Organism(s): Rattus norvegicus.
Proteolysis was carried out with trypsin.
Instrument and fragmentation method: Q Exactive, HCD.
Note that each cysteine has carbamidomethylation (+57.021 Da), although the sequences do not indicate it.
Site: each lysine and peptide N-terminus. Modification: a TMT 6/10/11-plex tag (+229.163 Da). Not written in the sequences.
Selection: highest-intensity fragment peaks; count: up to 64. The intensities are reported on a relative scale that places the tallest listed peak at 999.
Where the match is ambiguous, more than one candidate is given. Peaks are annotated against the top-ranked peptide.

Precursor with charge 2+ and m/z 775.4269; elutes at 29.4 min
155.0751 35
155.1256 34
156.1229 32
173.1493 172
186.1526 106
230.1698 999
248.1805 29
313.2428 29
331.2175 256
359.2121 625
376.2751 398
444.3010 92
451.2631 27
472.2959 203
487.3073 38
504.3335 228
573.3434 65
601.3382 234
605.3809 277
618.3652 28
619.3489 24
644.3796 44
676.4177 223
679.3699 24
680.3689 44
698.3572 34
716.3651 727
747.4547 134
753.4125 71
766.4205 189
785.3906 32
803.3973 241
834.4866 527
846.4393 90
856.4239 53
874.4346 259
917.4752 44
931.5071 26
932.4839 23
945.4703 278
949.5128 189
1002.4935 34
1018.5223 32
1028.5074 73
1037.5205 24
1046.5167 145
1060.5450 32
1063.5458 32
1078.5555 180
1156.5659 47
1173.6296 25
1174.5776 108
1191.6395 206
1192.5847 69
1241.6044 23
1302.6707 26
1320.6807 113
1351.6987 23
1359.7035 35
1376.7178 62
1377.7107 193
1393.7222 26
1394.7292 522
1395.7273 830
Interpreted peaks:
y1 +K: 376.2751
y2 +Q: 504.3335
y3 +T: 605.3809
y4 +A: 676.4177
y5 +A: 747.4547
y6 +S: 834.4866
y7 +D: 949.5128
y8 +E: 1078.5555
y9 +L: 1191.6395
b1 +E: 359.2121
b2 +L: 472.2959
b3 +E: 601.3382
b4 +D: 716.3651
b5 +S: 803.3973
b6 +A: 874.4346
b7 +A: 945.4703
b8 +T: 1046.5167
b9 +Q: 1174.5776
y2-NH3: 487.3073
y7-H2O: 931.5071
y7-NH3: 932.4839
y8-H2O: 1060.5450
y9-H2O: 1173.6296
b4-H2O: 698.3572
b5-H2O: 785.3906
b6-H2O: 856.4239
b8-H2O: 1028.5074
b9-H2O: 1156.5659
a1: 331.2175
a2: 444.3010
a3: 573.3434
a6: 846.4393
a7: 917.4752
a8: 1018.5223
precursor-H2O²⁺: 766.4205
intact tag: 230.1698
ID: ELEDSAATQK
Conf.: confident
Modified residues: only the fixed ones
Chemical formula: C60[13C]8H114N14[15N]2O24
Bond coverage: 9 of 9
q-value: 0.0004
Protein: Monoacylglycerol lipase ABHD6 (Abhd6, Q5XI64)
Position in protein: 190-199
Protein's organism: Rattus norvegicus
Measured neutral mass: 1548.839 Da